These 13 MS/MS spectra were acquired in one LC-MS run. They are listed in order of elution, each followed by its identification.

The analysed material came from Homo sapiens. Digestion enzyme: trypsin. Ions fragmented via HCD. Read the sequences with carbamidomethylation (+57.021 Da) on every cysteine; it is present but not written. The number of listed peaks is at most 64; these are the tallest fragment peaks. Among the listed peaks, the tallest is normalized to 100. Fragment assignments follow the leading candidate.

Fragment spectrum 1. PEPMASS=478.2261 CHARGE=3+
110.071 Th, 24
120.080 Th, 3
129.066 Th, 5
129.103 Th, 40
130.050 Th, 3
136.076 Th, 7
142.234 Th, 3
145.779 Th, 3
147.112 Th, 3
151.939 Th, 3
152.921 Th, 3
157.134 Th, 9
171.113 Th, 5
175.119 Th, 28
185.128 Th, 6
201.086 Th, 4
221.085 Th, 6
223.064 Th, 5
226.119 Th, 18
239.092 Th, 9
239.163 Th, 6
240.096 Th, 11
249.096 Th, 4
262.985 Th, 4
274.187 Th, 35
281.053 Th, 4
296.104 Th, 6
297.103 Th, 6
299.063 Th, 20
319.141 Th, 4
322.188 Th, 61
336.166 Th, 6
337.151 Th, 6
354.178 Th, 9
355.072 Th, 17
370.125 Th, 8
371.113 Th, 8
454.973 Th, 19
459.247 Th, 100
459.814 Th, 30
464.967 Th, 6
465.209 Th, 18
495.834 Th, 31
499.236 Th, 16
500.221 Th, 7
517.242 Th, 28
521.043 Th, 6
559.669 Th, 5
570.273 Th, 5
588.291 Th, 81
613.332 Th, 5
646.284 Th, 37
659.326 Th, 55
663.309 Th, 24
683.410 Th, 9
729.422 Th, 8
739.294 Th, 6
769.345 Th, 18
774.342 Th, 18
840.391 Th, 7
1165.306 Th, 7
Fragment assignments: [(175.119, "y1 +R"), (322.188, "y2 +F"), (459.247, "y3 +H"), (588.291, "y4 +E"), (659.326, "y5 +A"), (354.178, "b3 +(pyro)-QNK"), (517.242, "b4 +Y"), (646.284, "b5 +E"), (774.342, "b6 +Q"), (570.273, "y4-H2O"), (336.166, "b3-H2O"), (337.151, "b3-NH3"), (499.236, "b4-H2O"), (201.086, "int. AE"), (110.071, "imm(H)"), (120.080, "imm(F)"), (136.076, "imm(Y)")]
Best hit: (pyro)-QNKYEQAEHFR
Certainty: near certain, 99%
Observed mass: 1431.656 Da
Order not shown by the fragments: Q1-K3

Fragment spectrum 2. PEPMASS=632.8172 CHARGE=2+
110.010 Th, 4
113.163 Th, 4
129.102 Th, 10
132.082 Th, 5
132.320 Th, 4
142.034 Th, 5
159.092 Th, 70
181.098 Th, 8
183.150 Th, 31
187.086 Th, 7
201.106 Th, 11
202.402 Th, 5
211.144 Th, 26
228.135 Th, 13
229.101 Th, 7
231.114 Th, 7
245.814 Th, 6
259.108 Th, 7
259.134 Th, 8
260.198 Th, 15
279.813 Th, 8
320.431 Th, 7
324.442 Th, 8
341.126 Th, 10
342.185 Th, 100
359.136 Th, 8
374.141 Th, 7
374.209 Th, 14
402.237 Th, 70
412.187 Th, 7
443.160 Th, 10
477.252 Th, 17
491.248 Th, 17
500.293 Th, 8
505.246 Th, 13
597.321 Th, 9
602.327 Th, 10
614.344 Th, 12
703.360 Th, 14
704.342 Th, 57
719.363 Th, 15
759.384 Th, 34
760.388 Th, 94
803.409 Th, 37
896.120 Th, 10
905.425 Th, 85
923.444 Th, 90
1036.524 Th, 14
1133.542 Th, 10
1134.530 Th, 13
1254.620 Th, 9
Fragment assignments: [(402.237, "y4"), (703.360, "y7 +TAQ(deam)"), (760.388, "y8 +G"), (923.444, "y9 +Y"), (1036.524, "y10 +I"), (229.101, "b2 +MP"), (342.185, "b3 +I"), (505.246, "b4 +Y"), (129.102, "y1-H2O"), (905.425, "y9-H2O"), (201.106, "a2"), (477.252, "a4"), (183.150, "int. PI-CO"), (211.144, "int. PI"), (374.209, "int. PIY")]
Best hit: MPIYGTAQ(deam)PSAK
Certainty: very likely, 90%
Observed mass: 1263.620 Da
Order not shown by the fragments: M1-P2, T6-Q8, P9-K12

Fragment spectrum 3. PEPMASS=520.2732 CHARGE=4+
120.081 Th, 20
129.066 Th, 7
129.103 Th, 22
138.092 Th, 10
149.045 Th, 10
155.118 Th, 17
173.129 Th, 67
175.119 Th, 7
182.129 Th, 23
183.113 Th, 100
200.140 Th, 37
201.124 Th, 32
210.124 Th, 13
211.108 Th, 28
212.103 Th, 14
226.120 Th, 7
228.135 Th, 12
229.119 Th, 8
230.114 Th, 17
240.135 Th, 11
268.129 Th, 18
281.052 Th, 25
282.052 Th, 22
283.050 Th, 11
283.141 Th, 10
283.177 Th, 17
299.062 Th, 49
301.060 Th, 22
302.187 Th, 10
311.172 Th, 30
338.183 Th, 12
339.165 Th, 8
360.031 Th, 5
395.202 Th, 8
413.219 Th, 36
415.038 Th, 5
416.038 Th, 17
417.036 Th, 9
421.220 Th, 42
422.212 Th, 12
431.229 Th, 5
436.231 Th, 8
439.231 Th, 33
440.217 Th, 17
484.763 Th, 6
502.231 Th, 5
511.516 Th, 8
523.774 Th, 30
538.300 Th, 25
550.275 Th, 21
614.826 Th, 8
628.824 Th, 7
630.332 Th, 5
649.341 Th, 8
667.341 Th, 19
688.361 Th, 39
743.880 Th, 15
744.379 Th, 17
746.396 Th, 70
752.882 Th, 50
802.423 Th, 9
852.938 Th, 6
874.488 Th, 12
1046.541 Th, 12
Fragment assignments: [(175.119, "y1 +R"), (436.231, "y3 +NF"), (550.275, "y4 +N"), (649.341, "y5 +V"), (746.396, "y6 +P"), (874.488, "y7 +K"), (1046.541, "y9 +GD"), (523.774, "y9^2+"), (228.135, "b2 +QV"), (614.826, "y11-H2O^2+"), (688.361, "y12-H2O^2+"), (752.882, "y13-H2O^2+"), (802.423, "y14-H2O^2+"), (852.938, "y15-H2O^2+"), (210.124, "b2-H2O"), (211.108, "b2-NH3"), (268.129, "b3-NH3"), (338.183, "b4-H2O"), (339.165, "b4-NH3"), (439.231, "b5-H2O"), (440.217, "b5-NH3"), (538.300, "b6-H2O"), (667.341, "b7-H2O"), (200.140, "a2"), (129.066, "int. GA"), (173.129, "int. TV-CO"), (183.113, "int. TV-H2O"), (201.124, "int. TV"), (212.103, "int. GAT-H2O"), (229.119, "int. VE"), (230.114, "int. GAT"), (311.172, "int. PVN"), (120.081, "imm(F)")]
Best hit: QVGATVEFTVGDKPVNNFR
Certainty: very likely, 90%
Observed mass: 2077.064 Da
Order not shown by the fragments: Q1-V2, G3-V10, G11-D12, N17-F18

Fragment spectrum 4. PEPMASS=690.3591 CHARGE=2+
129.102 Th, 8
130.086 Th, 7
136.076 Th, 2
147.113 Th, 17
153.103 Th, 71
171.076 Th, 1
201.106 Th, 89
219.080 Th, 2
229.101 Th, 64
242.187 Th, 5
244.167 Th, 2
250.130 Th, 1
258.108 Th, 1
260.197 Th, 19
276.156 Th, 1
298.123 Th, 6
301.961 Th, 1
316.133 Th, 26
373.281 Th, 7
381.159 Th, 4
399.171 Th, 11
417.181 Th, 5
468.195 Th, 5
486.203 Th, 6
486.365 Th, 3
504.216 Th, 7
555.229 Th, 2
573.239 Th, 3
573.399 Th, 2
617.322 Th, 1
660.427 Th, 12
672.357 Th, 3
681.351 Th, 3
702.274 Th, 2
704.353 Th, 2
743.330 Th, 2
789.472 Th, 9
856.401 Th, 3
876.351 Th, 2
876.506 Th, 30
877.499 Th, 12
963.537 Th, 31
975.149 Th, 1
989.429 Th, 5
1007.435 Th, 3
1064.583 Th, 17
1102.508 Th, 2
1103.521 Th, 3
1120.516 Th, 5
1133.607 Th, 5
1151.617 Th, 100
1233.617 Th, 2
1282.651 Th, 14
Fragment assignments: [(147.113, "y1 +K"), (260.197, "y2 +I"), (373.281, "y3 +I"), (486.365, "y4 +L"), (573.399, "y5 +S"), (660.427, "y6 +S"), (789.472, "y7 +E"), (876.506, "y8 +S"), (963.537, "y9 +S"), (1064.583, "y10 +T"), (1151.617, "y11 +S"), (1282.651, "y12 +M"), (229.101, "b2 +PM"), (316.133, "b3 +S"), (417.181, "b4 +T"), (504.216, "b5 +S"), (1007.435, "b10"), (1120.516, "b11 +I"), (129.102, "y1-H2O"), (130.086, "y1-NH3"), (242.187, "y2-H2O"), (1133.607, "y11-H2O"), (298.123, "b3-H2O"), (399.171, "b4-H2O"), (486.203, "b5-H2O"), (573.239, "b6-H2O"), (702.274, "b7-H2O"), (989.429, "b10-H2O"), (1102.508, "b11-H2O"), (201.106, "a2"), (681.351, "precursor-H2O^2+"), (219.080, "int. MS")]
Best hit: PMSTSSESSLIIK
Certainty: near certain, 99%
Observed mass: 1378.704 Da
Order not shown by the fragments: none

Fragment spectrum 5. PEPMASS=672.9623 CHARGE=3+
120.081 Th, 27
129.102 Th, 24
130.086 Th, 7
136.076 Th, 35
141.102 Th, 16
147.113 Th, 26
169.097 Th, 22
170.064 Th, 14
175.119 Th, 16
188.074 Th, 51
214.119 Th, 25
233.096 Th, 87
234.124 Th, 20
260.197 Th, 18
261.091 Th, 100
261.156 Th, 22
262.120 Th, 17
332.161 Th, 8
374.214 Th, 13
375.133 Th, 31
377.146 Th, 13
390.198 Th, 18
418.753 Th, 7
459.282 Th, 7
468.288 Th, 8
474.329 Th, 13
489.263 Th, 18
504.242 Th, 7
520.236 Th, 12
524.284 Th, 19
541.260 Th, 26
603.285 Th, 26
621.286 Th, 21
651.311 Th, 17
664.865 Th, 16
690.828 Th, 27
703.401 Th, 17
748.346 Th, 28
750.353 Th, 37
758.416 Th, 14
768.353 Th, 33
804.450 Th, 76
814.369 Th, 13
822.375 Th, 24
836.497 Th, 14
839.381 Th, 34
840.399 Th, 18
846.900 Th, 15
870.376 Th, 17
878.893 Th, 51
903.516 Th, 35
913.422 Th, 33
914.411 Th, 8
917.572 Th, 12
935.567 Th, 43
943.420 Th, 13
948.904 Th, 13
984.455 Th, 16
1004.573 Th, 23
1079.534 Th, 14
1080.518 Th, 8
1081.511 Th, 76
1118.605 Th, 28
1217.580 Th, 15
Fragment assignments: [(147.113, "y1 +K"), (260.197, "y2 +L"), (474.329, "y4 +TL"), (758.416, "y6 +HM(ox)"), (1217.580, "y10"), (690.828, "y11^2+ +Y"), (748.346, "y12^2+ +D"), (878.893, "y14^2+ +NF"), (943.420, "y15^2+ +E"), (261.091, "b2 +ME"), (375.133, "b3 +N"), (129.102, "y1-H2O"), (130.086, "y1-NH3"), (846.900, "y14-CH4SO^2+"), (870.376, "y14-NH3^2+"), (233.096, "a2"), (377.146, "int. NFD"), (120.081, "imm(F)"), (136.076, "imm(Y)")]
Best hit: MENFDYSNEEHM(ox)TLLK
Certainty: near certain, 99%
Observed mass: 2015.865 Da
Order not shown by the fragments: S7-E10, H11-M12, T13-L14

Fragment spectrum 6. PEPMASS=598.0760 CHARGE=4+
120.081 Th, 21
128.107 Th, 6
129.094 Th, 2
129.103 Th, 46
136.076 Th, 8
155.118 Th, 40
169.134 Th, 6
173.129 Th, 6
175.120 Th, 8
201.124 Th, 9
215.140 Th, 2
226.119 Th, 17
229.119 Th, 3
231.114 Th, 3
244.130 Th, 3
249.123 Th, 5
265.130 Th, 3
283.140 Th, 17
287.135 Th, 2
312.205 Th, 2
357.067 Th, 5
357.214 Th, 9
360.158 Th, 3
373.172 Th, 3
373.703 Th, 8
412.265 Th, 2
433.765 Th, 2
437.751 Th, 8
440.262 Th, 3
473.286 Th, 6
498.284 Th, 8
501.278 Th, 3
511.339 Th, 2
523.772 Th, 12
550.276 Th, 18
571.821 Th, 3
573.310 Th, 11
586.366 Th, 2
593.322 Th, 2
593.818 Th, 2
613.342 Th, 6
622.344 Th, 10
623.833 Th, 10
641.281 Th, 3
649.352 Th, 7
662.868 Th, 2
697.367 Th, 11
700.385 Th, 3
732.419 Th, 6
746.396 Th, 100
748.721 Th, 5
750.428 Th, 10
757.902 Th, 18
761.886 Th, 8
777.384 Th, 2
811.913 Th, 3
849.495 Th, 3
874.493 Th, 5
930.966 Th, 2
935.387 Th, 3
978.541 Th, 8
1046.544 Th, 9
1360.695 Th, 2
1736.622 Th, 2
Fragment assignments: [(175.120, "y1 +R"), (550.276, "y4 +NNF"), (746.396, "y6 +PV"), (373.703, "y6^2+"), (874.493, "y7 +K"), (437.751, "y7^2+"), (1046.544, "y9 +GD"), (523.772, "y9^2+"), (573.310, "y10^2+ +V"), (623.833, "y11^2+ +T"), (697.367, "y12^2+ +F"), (761.886, "y13^2+ +E"), (312.205, "b2 +(ac)-LR"), (440.262, "b3 +Q"), (750.428, "b7-H2O"), (849.495, "b8-H2O"), (978.541, "b9-H2O"), (128.107, "a1"), (412.265, "a3"), (593.818, "precursor-NH3^4+"), (173.129, "int. TV-CO"), (201.124, "int. TV"), (229.119, "int. VE"), (231.114, "int. FT-H2O"), (244.130, "int. DK"), (249.123, "int. FT"), (373.172, "int. TVGD"), (120.081, "imm(F)")]
Best hit: (ac)-LRQVGATVEFTVGDKPVNNFR
Certainty: very likely, 90%
Observed mass: 2388.275 Da
Order not shown by the fragments: L1-R2, V4-V8, G13-D14, P16-V17, N18-F20

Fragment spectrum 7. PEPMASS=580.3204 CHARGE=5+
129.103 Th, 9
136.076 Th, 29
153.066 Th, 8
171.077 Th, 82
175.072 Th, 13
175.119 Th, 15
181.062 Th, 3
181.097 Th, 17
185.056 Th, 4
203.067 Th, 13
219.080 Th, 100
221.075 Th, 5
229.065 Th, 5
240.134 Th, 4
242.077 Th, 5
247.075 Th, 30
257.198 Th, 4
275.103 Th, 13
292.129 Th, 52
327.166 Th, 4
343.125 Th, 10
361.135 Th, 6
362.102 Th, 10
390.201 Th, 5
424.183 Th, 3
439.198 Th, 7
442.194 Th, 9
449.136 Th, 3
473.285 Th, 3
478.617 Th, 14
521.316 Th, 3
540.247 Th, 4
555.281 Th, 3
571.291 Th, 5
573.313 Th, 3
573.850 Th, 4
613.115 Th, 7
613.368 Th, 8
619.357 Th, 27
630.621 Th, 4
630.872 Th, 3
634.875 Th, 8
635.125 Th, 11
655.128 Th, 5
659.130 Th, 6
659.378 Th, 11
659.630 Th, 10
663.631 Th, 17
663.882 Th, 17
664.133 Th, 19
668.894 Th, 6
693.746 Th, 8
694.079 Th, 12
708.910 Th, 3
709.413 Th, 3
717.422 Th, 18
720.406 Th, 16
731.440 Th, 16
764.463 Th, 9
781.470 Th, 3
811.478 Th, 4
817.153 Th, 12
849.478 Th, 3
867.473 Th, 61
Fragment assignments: [(175.119, "y1 +R"), (668.894, "y11^2+"), (717.422, "y12^2+ +P"), (478.617, "y12^3+"), (781.470, "y13^2+ +K"), (521.316, "y13^3+"), (693.746, "y17^3+"), (731.440, "y18^3+ +L"), (764.463, "y19^3+ +V"), (817.153, "y21^3+ +GT"), (247.075, "b2 +DM"), (362.102, "b3 +D"), (449.136, "b4 +S"), (708.910, "y12-NH3^2+"), (229.065, "b2-H2O"), (219.080, "a2"), (361.135, "int. DSGT"), (390.201, "int. LFE"), (694.079, "y17^3+ isotope"), (709.413, "y12-NH3^2+ isotope")]
Best hit: DMDSGTVLFEIKKPPVSERLPINRR
Certainty: very likely, 90%
Observed mass: 2896.566 Da
Order not shown by the fragments: D1-M2, G5-T6, F9-K12, P15-R24

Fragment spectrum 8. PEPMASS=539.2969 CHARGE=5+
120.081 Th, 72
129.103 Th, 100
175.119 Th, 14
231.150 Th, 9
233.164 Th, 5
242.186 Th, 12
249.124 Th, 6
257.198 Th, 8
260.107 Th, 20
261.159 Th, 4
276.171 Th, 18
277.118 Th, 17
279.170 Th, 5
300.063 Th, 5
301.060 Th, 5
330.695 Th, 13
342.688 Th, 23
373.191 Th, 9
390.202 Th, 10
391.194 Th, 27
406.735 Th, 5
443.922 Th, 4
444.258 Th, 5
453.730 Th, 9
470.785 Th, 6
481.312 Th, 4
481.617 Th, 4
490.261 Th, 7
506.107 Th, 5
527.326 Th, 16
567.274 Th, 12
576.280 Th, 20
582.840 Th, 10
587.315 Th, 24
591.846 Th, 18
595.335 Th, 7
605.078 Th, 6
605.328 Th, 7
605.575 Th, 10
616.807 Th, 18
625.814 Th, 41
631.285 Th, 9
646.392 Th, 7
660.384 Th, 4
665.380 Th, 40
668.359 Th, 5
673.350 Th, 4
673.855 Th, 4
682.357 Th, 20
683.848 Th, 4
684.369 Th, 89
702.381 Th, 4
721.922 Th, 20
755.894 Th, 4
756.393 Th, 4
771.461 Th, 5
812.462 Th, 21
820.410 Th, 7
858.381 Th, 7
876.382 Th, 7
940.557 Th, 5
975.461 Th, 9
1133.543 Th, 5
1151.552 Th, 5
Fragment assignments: [(175.119, "y1 +R"), (391.194, "y3 +SE"), (490.261, "y4 +V"), (587.315, "y5 +P"), (684.369, "y6 +P"), (342.688, "y6^2+"), (812.462, "y7 +K"), (406.735, "y7^2+"), (940.557, "y8 +K"), (470.785, "y8^2+"), (527.326, "y9^2+ +I"), (591.846, "y10^2+ +E"), (665.380, "y11^2+ +F"), (443.922, "y11^3+"), (721.922, "y12^2+ +L"), (481.617, "y12^3+"), (771.461, "y13^2+ +V"), (276.171, "b2 +FK"), (660.384, "b5 +IRD"), (330.695, "b5^2+"), (453.730, "b7^2+ +MD"), (1151.552, "b10 +SGT"), (576.280, "b10^2+"), (625.814, "b11^2+ +V"), (682.357, "b12^2+ +L"), (755.894, "b13^2+ +F"), (820.410, "b14^2+ +E"), (582.840, "y10-H2O^2+"), (1133.543, "b10-H2O"), (567.274, "b10-H2O^2+"), (616.807, "b11-H2O^2+"), (673.350, "b12-H2O^2+"), (233.164, "int. LF-CO"), (242.186, "int. KI"), (249.124, "int. FE-CO"), (257.198, "int. KK"), (261.159, "int. LF"), (277.118, "int. FE"), (390.202, "int. LFE"), (120.081, "imm(F)"), (444.258, "y11^3+ isotope"), (673.855, "b12-H2O^2+ isotope"), (756.393, "b13^2+ isotope")]
Best hit: FKIRDMDSGTVLFEIKKPPVSER
Certainty: near certain, 99%
Observed mass: 2691.448 Da
Order not shown by the fragments: F1-K2, I3-D5, M6-D7, S8-T10, S21-E22

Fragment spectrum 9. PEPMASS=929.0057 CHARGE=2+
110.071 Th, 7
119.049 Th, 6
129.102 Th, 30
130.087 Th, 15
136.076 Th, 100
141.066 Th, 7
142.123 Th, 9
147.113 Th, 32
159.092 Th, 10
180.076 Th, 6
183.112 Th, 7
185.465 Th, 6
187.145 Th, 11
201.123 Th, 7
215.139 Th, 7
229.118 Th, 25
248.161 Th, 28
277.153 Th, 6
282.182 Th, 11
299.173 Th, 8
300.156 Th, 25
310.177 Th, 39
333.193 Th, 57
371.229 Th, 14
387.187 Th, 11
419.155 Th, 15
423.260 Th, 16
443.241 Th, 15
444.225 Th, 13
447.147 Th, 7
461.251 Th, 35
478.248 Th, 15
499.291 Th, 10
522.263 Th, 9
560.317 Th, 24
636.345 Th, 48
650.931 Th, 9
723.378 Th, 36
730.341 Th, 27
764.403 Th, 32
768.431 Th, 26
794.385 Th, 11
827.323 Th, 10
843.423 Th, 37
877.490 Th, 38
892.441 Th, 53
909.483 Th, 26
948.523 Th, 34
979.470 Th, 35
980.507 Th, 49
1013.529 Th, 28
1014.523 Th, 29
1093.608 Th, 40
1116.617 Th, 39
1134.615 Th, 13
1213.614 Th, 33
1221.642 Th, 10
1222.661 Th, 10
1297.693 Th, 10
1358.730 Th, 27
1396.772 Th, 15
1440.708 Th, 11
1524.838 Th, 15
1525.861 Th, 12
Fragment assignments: [(147.113, "y1 +K"), (333.193, "y2 +W"), (461.251, "y3 +Q"), (560.317, "y4 +V"), (723.378, "y5 +Y"), (909.483, "y7 +SV"), (980.507, "y8 +A"), (1093.608, "y9 +L"), (1221.642, "y10 +Q"), (1358.730, "y11 +H"), (299.173, "b3 +VAQ"), (499.291, "b5 +SL"), (636.345, "b6 +H"), (764.403, "b7 +Q"), (877.490, "b8 +L"), (948.523, "b9 +A"), (1134.615, "b11 +SV"), (1297.693, "b12 +Y"), (1396.772, "b13 +V"), (1524.838, "b14 +Q"), (129.102, "y1-H2O"), (130.087, "y1-NH3"), (443.241, "y3-H2O"), (444.225, "y3-NH3"), (892.441, "y7-NH3"), (1116.617, "b11-H2O"), (183.112, "int. SL-H2O"), (201.123, "int. SL"), (371.229, "int. LASV"), (110.071, "imm(H)"), (136.076, "imm(Y)"), (159.092, "imm(W)")]
Best hit: VAQSLHQLASVYVQWK
Certainty: near certain, 99%
Observed mass: 1855.997 Da
Order not shown by the fragments: V1-Q3, S4-L5, S10-V11

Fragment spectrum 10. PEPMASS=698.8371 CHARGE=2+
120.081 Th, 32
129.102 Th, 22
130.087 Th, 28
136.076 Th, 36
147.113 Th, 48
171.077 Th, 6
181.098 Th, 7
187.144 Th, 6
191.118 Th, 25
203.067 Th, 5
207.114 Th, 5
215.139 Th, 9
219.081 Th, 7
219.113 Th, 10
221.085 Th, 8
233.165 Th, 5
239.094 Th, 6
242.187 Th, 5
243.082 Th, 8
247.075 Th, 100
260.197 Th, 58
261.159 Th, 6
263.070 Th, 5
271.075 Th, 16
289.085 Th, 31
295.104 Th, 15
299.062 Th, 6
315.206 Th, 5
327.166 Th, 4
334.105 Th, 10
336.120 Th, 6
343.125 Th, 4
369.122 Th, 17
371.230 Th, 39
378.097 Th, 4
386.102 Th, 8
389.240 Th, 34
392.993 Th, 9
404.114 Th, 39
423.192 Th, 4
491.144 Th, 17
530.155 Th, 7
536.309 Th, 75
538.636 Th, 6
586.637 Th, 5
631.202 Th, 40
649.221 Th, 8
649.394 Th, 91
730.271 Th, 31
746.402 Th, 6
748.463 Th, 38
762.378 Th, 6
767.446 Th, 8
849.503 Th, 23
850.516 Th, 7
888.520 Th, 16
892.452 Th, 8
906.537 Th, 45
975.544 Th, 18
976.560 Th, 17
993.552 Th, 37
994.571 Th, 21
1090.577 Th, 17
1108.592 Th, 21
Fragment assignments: [(147.113, "y1 +K"), (260.197, "y2 +I"), (389.240, "y3 +E"), (536.309, "y4 +F"), (649.394, "y5 +L"), (748.463, "y6 +V"), (849.503, "y7 +T"), (906.537, "y8 +G"), (993.552, "y9 +S"), (1108.592, "y10 +D"), (289.085, "b2 +(ac)-DM"), (404.114, "b3 +D"), (491.144, "b4 +S"), (649.221, "b6 +GT"), (129.102, "y1-H2O"), (130.087, "y1-NH3"), (242.187, "y2-H2O"), (371.230, "y3-H2O"), (888.520, "y8-H2O"), (975.544, "y9-H2O"), (1090.577, "y10-H2O"), (271.075, "b2-H2O"), (386.102, "b3-H2O"), (530.155, "b5-H2O"), (631.202, "b6-H2O"), (730.271, "b7-H2O"), (203.067, "int. DS"), (219.081, "int. MD-CO"), (233.165, "int. LF-CO"), (247.075, "int. MD"), (261.159, "int. LF"), (334.105, "int. MDS"), (120.081, "imm(F)")]
Best hit: (ac)-DMDSGTVLFEIK
Certainty: near certain, 99%
Observed mass: 1395.660 Da
Order not shown by the fragments: D1-M2

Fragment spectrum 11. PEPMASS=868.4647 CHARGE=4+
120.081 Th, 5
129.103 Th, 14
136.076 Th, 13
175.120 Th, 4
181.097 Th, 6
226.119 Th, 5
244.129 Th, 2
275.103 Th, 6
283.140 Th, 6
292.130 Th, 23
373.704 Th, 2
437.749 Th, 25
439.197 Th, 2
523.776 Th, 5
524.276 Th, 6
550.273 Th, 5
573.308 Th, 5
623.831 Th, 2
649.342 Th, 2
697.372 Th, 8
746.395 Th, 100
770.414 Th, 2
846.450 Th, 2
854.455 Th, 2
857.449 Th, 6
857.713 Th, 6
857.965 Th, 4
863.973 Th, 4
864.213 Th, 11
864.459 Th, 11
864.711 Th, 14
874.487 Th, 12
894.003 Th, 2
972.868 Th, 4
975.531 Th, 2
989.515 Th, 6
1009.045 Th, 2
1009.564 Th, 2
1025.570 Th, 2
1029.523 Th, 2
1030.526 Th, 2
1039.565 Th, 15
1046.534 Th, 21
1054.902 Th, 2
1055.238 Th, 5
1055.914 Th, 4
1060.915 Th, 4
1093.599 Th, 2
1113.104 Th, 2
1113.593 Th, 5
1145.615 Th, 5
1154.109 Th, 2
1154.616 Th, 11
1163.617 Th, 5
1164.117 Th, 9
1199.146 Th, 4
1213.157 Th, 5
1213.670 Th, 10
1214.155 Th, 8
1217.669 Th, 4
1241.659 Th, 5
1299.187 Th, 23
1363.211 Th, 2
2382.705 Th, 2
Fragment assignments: [(175.120, "y1 +R"), (550.273, "y4 +NNF"), (649.342, "y5 +V"), (746.395, "y6 +P"), (373.704, "y6^2+"), (874.487, "y7 +K"), (437.749, "y7^2+"), (989.515, "y8 +D"), (1046.534, "y9 +G"), (523.776, "y9^2+"), (1145.615, "y10 +V"), (573.308, "y10^2+"), (623.831, "y11^2+ +T"), (697.372, "y12^2+ +F"), (292.130, "b2 +YQ"), (439.197, "b3 +F"), (1039.565, "b18^2+"), (1113.104, "b19^2+ +F"), (1163.617, "b20^2+ +T"), (1213.157, "b21^2+ +V"), (1241.659, "b22^2+ +G"), (1299.187, "b23^2+ +D"), (1363.211, "b24^2+ +K"), (857.449, "y7-NH3"), (1029.523, "y9-NH3"), (1030.526, "y19-H2O^2+"), (275.103, "b2-NH3"), (1154.616, "b20-H2O^2+"), (863.973, "precursor-H2O^4+"), (864.213, "precursor-NH3^4+"), (244.129, "int. DK"), (120.081, "imm(F)"), (136.076, "imm(Y)"), (524.276, "y9^2+ isotope"), (864.459, "precursor-NH3^4+ isotope"), (864.711, "precursor-NH3^4+ 2nd isotope"), (1164.117, "b20^2+ isotope")]
Best hit: YQFTPAFLRLRQVGATVEFTVGDKPVNNFR
Certainty: very likely, 90%
Observed mass: 3469.830 Da
Order not shown by the fragments: Y1-Q2, T4-E18, N27-F29

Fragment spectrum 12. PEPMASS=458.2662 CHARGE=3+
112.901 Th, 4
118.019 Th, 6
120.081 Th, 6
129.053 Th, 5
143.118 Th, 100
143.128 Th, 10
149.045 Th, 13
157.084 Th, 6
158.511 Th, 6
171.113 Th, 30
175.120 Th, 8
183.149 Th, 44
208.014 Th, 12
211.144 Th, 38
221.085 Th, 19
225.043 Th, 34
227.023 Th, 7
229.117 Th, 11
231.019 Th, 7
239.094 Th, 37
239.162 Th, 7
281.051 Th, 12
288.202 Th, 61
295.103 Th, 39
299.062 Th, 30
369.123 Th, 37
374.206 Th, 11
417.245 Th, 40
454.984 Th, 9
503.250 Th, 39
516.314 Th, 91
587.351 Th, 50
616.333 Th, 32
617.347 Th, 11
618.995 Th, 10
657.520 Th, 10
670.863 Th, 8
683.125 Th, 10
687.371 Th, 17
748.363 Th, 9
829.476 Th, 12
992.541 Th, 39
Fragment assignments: [(175.120, "y1 +R"), (288.202, "y2 +I"), (417.245, "y3 +E"), (516.314, "y4 +V"), (587.351, "y5 +A"), (829.476, "y7 +EL"), (992.541, "y8 +Y"), (171.113, "b2 +AV"), (143.118, "a2"), (183.149, "int. PL-CO"), (211.144, "int. PL"), (229.117, "int. VE"), (374.206, "int. PLY"), (503.250, "int. PLYE"), (616.333, "int. PLYEL"), (687.371, "int. PLYELA")]
Best hit: AVPLYELAVEIR
Certainty: near certain, 99%
Observed mass: 1371.777 Da
Order not shown by the fragments: A1-V2, P3-L4, E6-L7

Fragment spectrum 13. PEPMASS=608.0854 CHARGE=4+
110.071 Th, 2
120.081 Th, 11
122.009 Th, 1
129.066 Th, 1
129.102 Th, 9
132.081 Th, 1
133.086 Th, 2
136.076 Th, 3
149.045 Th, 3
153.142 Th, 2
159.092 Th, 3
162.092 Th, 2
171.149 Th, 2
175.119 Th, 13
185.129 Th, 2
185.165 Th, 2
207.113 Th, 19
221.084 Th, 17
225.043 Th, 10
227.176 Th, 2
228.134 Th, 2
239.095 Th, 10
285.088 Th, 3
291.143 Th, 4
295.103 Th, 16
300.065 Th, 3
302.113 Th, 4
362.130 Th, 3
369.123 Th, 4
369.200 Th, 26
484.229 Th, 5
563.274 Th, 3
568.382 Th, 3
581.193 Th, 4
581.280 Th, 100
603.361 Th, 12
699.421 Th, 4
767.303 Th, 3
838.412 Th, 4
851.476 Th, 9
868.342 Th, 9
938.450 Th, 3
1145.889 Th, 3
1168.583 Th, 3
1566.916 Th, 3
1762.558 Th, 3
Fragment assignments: [(175.119, "y1 +R"), (369.200, "y3 +GH"), (484.229, "y4 +D"), (581.280, "y5 +P"), (291.143, "y5^2+"), (838.412, "b7"), (851.476, "y15-NH3^2+"), (227.176, "int. LL"), (228.134, "int. QV"), (110.071, "imm(H)"), (120.081, "imm(F)")]
Best hit: FTKGEFQVVMKVVQLLPDGHR as its M+1 isotope
Certainty: very likely, 90%
Observed mass: 2428.312 Da (M+1 peak)
Order not shown by the fragments: F1-Q7, V8-L16, G19-H20